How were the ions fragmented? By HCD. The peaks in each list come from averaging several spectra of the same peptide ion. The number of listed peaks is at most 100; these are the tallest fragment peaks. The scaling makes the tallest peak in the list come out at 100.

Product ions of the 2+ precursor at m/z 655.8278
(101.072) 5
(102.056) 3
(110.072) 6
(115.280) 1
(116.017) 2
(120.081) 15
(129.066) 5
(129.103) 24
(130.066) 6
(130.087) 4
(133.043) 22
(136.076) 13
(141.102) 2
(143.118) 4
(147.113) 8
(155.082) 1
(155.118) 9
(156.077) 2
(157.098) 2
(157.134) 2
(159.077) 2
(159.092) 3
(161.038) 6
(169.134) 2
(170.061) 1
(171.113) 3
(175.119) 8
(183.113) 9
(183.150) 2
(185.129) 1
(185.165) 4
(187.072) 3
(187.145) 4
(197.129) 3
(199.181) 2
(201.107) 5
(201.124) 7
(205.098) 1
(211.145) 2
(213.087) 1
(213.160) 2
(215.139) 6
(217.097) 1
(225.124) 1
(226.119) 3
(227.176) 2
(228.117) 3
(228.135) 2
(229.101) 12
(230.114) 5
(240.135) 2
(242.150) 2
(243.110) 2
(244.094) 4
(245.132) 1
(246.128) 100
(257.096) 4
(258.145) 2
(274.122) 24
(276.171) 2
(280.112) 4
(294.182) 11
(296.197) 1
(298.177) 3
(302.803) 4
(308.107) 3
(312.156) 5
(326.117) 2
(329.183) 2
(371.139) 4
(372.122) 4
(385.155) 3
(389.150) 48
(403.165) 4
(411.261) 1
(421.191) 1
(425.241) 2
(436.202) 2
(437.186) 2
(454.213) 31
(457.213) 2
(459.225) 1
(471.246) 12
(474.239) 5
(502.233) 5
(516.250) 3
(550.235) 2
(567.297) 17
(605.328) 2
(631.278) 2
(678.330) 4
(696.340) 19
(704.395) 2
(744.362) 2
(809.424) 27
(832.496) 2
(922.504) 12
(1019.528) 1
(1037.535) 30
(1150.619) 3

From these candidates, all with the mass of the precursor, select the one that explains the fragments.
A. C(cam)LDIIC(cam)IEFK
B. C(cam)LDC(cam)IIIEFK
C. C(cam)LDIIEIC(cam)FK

Option: C; peptide: C(cam)LDIIEIC(cam)FK.

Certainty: 0.99
Fragment annotation:
102.056: immonium E
120.081: immonium F
129.103: y1-H2O
130.087: y1-NH3
133.043: a1
147.113: y1
199.181: II-CO internal
227.176: II internal
246.128: a2
274.122: b2
276.171: y2-H2O
280.112: C(cam)F-CO internal
294.182: y2
308.107: C(cam)F internal
371.139: b3-H2O
385.155: EIC(cam)-H2O internal
389.150: b3
403.165: EIC(cam) internal
421.191: IC(cam)F internal
436.202: y3-H2O
437.186: y3-NH3
454.213: y3
471.246: DIIE internal
474.239: a4
502.233: b4
516.250: IEIC(cam) internal
550.235: EIC(cam)F internal
567.297: y4
678.330: y5-H2O
696.340: y5
744.362: b6
809.424: y6
922.504: y7
1019.528: y8-H2O
1037.535: y8
1150.619: y9